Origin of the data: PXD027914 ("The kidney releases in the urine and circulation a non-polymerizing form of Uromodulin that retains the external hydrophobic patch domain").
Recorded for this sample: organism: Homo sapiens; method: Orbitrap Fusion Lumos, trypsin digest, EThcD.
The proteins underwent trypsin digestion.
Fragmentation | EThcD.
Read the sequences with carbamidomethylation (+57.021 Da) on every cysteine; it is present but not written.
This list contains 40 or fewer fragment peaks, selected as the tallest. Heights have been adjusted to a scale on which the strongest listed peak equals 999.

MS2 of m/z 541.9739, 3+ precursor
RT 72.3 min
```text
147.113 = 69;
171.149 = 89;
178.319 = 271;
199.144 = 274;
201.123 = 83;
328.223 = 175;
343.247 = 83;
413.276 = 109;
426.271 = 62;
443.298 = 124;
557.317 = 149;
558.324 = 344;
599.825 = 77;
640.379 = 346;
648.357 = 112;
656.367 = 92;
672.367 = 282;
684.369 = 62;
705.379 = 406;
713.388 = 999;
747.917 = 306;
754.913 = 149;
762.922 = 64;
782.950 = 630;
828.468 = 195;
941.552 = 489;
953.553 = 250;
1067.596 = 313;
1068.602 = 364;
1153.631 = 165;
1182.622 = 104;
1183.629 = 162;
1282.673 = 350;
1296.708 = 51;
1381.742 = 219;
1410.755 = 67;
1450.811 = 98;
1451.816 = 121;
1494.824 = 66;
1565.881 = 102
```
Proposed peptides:
1. VVNIDNRLDPEVLK	99%
Modifications: none
Monoisotopic mass: 1622.8992 Da
Error: +0.4 ppm
Bonds covered: 12 of 13
Order not fixed by the main ion series: D9-P10
Fragment matches: [(147.113, "y1"), (171.149, "a2"), (199.144, "b2"), (343.247, "z3"), (426.271, "b4"), (443.298, "c4"), (557.317, "c5-H"), (558.324, "c5"), (599.825, "y10²⁺"), (648.357, "z11²⁺"), (656.367, "y11²⁺"), (672.367, "c6"), (684.369, "z6"), (705.379, "z12²⁺"), (713.388, "y12²⁺"), (747.917, "c13²⁺"), (754.913, "z13²⁺"), (762.922, "y13²⁺"), (828.468, "c7"), (941.552, "c8"), (953.553, "z8"), (1067.596, "z9"), (1068.602, "z9+H"), (1153.631, "c10"), (1182.622, "z10"), (1183.629, "z10+H"), (1282.673, "c11"), (1296.708, "z11+H"), (1381.742, "c12"), (1410.755, "z12+H"), (1494.824, "c13")]